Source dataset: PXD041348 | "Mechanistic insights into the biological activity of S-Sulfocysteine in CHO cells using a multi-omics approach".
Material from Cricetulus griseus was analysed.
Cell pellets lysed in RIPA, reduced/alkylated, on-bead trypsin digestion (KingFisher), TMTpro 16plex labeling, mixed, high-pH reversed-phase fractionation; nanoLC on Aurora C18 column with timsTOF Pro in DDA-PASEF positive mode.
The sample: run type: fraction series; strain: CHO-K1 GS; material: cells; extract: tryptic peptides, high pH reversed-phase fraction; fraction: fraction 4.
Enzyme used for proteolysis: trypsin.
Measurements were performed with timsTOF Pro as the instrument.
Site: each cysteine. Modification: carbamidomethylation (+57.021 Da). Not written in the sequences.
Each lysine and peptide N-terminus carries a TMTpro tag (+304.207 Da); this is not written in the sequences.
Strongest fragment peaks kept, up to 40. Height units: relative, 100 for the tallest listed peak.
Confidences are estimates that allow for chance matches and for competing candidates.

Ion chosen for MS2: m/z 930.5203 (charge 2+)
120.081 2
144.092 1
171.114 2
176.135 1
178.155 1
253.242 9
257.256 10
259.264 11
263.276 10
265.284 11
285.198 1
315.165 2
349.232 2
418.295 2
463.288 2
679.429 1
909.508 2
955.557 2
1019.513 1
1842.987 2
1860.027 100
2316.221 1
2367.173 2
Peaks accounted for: 1019.513 y10, 418.295 b1, 955.557 b5, 1860.027 prec, 120.081 F immonium
Sequence: LFIYNPTSGAFLGR
Chance of being right: 0.60
Not ruled out: none found